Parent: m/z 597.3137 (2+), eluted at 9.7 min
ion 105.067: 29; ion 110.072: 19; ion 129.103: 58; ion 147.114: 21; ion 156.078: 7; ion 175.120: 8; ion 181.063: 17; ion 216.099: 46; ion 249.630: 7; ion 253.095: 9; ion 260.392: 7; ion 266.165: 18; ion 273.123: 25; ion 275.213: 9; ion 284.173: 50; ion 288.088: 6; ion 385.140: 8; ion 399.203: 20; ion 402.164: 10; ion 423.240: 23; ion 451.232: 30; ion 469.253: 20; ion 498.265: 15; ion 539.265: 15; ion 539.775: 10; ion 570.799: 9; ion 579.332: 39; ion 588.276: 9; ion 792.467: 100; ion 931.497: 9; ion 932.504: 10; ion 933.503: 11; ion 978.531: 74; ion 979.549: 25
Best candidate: SQGEPAYSVKK
Confidence: confident
Modifications: none | Error: +3.4 ppm | Matched intensity: 45% | Cleavages seen: 5 of 10 | Measured neutral mass: 1192.613 Da
Annotated peaks: 129.103 y(1)-H2O, 147.114 y(1), 216.099 b(2), 273.123 b(3), 275.213 y(2), 385.140 b(4)-NH3, 402.164 b(4), 792.467 y(7), 978.531 y(9)

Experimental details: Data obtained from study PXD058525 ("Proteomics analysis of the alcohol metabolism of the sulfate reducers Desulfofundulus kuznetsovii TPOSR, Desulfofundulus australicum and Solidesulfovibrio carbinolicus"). For digestion, trypsin was used. Instrument: Orbitrap Exploris 480 (fragmentation by HCD).